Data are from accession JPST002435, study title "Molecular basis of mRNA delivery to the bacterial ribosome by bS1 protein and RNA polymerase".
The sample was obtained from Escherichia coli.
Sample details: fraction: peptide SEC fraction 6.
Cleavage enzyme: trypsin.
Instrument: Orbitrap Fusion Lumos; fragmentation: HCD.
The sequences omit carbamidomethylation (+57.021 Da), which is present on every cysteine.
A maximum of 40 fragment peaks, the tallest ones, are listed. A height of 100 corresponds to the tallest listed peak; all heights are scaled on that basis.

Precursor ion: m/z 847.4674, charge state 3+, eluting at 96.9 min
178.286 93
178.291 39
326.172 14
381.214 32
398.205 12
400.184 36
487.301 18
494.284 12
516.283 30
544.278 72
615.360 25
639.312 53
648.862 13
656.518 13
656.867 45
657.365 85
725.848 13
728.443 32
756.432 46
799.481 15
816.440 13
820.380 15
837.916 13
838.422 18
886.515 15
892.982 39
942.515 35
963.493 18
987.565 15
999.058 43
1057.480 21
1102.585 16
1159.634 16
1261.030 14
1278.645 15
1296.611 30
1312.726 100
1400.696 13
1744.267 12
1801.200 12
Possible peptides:
1. [Gln->pyro-Glu]-QLVGYLVSQSGLPLDTSALQAQLR [0.99]
Modifications: cyclisation to pyroglutamate on the N-terminus; Monoisotopic mass: 2539.3646 Da; Matched intensity: 59%; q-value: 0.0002; Protein match: Enterobactin synthase component F (entF, Q8XBV9); Location: 904-927; Protein's organism: Escherichia coli; Neutral mass: 2539.380 Da; Order not shown by the fragments: Q1-G4, S8-L12, P13-L14, A21-R24
Matched peaks:
487.301,y_4+
615.360,y_5+
728.443,y_6+
799.481,y_7+
886.515,y_8+
987.565,y_9+
494.284,y_9++
1102.585,y_10+
1312.726,y_12+
656.867,y_12++
892.982,y_17++
942.515,y_18++
999.058,y_19++
381.214,b_4+
544.278,b_5+
657.365,b_6+
756.432,b_7+
516.283,a_5+
326.172,int(PLD)